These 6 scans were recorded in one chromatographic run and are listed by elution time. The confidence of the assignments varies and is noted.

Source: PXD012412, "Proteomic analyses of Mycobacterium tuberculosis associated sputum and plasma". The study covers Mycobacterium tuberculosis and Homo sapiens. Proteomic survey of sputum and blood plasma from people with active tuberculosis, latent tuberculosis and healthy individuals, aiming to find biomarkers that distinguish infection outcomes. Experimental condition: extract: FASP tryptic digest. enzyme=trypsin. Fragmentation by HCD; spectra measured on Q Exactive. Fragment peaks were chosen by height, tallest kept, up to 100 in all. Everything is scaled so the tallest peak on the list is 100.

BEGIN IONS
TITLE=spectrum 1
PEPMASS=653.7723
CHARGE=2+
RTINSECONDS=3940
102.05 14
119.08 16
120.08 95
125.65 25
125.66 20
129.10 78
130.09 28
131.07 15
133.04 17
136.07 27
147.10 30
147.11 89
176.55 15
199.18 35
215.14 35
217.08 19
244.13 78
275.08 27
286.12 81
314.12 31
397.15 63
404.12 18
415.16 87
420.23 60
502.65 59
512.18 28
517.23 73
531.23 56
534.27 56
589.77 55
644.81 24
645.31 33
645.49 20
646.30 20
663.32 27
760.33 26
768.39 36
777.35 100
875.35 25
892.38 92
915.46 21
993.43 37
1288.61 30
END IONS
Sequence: unknown

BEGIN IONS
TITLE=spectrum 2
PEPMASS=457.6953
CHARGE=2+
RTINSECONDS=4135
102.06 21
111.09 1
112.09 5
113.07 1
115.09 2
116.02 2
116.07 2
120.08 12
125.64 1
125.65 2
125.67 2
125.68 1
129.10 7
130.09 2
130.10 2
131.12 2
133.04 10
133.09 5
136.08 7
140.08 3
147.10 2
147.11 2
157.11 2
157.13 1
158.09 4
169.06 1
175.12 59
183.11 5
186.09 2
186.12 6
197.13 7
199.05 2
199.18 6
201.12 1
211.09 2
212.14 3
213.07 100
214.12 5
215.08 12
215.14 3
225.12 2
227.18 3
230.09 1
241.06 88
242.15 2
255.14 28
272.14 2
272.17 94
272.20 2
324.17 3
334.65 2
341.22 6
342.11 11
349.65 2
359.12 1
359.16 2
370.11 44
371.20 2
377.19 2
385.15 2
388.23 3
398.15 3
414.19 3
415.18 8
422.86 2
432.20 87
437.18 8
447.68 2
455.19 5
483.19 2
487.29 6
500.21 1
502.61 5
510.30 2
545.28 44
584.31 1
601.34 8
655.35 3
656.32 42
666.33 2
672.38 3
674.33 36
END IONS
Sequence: C[Pyro-carbamidomethyl]PELC[Carbamidomethyl]PR (fair, 70%) / none of these (speculative, 30%)
Identified fragments: y1 (175.12), y2 (272.17), y3 (432.20), y4 (545.28), y5 (674.33), b2 (241.06), b3 (370.11), b4 (483.19), y1-H2O (157.11), y1-NH3 (158.09), y2-NH3 (255.14), y3-H2O (414.19), y3-NH3 (415.18), y5-H2O (656.32), y6-H2O++ (377.19), a1 (116.02), a2 (213.07), a3 (342.11), a4 (455.19), immonium E (102.06), immonium R-NH3 (112.09), immonium C(cam) (133.04)

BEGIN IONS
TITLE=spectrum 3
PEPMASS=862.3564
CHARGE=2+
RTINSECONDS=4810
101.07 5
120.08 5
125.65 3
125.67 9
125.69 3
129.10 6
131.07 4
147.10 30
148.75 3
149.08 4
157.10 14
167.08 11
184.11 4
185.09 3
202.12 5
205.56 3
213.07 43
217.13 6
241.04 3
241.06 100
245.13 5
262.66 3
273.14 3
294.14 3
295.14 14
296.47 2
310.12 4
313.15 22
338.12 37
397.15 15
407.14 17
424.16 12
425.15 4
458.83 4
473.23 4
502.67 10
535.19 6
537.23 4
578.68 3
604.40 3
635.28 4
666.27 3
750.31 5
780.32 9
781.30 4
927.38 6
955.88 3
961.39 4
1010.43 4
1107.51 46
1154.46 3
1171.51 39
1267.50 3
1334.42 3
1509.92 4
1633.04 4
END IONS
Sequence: C[Pyro-carbamidomethyl]PPSQPFFNEDQM[Oxidation]K (fair, 75%) / none of these (speculative, 25%)
Identified fragments: y2 (294.14), y4 (537.23), y5 (666.27), y6 (780.32), y7 (927.38), y9 (1171.51), b2 (241.06), b3 (338.12), b4 (425.15), y1-H2O (129.10), y4-CH4SO (473.23), y9-CH4SO (1107.51), y9-NH3 (1154.46), b4-H2O (407.14), b5-H2O (535.19), a2 (213.07), a3 (310.12), a4 (397.15), internal PS-CO (157.10), internal PS-H2O (167.08), internal PS (185.09), internal PF-CO (217.13), internal PF (245.13), internal PSQ-H2O (295.14), internal PSQ (313.15), internal PFFNE (635.28), internal PFFNED (750.31), immonium Q (101.07), immonium F (120.08)

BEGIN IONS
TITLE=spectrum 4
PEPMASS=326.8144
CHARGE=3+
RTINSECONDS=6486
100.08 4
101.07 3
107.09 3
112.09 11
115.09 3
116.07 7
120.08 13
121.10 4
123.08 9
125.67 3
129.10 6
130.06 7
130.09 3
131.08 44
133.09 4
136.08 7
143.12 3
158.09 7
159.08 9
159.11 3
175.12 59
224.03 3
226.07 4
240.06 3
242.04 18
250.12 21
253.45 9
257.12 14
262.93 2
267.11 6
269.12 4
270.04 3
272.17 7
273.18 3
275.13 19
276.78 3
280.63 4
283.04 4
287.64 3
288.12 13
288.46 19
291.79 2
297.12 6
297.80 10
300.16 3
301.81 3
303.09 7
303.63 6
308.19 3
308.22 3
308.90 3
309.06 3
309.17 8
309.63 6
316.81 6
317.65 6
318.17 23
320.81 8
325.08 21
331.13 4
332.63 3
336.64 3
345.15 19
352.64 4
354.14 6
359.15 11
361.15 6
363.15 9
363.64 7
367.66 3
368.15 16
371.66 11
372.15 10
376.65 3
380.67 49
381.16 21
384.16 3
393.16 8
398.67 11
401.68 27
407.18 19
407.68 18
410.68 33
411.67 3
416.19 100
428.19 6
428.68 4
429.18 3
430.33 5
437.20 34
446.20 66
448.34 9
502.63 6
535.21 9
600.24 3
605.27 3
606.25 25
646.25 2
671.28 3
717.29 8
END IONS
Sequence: SAVQGPPER with a calcium ion in place of two protons (+37.947 Da) (unlocalised) (good, 90%)
Identified fragments: y1 (175.12), y5++ (297.12), y6++ (361.15), y7++ (410.68), y8++ (446.20), y8+++ (297.80), b2 (159.08), y1-NH3 (158.09), y2-NH3 (325.08), y5-H2O++ (288.12), y6-NH3++ (352.64), y7-H2O++ (401.68), y8-H2O++ (437.20), a2 (131.08), p-H2O+++ (320.81), immonium Q (101.07), immonium R-NH3 (112.09)

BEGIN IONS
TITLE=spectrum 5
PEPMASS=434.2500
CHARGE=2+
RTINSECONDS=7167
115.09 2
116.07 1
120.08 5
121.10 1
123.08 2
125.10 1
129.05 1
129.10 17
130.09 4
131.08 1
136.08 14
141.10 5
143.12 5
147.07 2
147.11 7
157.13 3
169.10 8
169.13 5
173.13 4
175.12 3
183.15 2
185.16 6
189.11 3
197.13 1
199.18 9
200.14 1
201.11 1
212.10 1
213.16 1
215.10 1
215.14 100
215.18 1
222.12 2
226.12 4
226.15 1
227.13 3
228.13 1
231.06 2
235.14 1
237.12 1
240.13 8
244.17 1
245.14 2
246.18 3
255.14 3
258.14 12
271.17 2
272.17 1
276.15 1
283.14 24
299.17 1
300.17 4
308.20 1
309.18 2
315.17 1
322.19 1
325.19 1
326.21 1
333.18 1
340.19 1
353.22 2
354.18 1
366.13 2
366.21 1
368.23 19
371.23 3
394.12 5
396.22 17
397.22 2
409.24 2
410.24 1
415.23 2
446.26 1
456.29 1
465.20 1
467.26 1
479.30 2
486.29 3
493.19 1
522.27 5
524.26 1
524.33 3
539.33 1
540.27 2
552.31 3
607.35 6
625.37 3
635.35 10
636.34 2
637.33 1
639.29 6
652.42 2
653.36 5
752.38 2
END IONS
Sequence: EKPAGGIPV (speculative, 35%) / none of these (fair, 65%)
Identified fragments: y2 (215.14), b2 (258.14), b6 (540.27), b7 (653.36), y2-H2O (197.13), b2-H2O (240.13), b6-H2O (522.27), b7-H2O (635.35), b7-NH3 (636.34), a7 (625.37), internal PAG (226.12), internal GGI (228.13), internal PAGG (283.14), internal AGGI (299.17), internal GGIP (325.19), internal PAGGI (396.22)

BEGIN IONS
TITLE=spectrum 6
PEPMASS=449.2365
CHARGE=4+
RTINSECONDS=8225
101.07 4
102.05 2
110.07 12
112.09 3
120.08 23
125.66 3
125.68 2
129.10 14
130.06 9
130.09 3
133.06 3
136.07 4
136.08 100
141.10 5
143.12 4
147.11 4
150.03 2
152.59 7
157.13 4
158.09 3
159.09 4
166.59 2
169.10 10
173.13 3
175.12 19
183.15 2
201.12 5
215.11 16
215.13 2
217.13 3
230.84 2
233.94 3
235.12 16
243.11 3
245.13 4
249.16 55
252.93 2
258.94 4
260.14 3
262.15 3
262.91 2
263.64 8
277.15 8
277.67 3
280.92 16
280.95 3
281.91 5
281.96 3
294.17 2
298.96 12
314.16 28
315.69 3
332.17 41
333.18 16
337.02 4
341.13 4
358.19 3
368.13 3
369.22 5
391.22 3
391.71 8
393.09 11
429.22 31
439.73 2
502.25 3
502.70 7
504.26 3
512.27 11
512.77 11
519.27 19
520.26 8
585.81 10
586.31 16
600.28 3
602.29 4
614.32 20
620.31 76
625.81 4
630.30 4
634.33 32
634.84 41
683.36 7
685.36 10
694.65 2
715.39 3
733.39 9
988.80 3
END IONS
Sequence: HPPPPPFQNQQRPPR via the M+1 peak (tentative, 45%) / HPPPPPFQN[Deamidated]QQRPPR (speculative, 25%) / HPPPPPFQ[Deamidated]NQQRPPR (speculative, 10%) / none of these (speculative, 20%)
Identified fragments for the leading candidate: y1 (175.12), y3 (369.22), y6++ (391.22), y8++ (512.27), y9++ (585.81), y10++ (634.33), b2 (235.12), b3 (332.17), b3++ (166.59), b4 (429.22), b4++ (215.11), b5++ (263.64), y1-NH3 (158.09), y7-NH3++ (439.73), b3-H2O (314.16), immonium Q (101.07), immonium H (110.07), immonium R-NH3 (112.09), immonium F (120.08), y8++ isotope (512.77), y9++ isotope (586.31), y10++ isotope (634.84)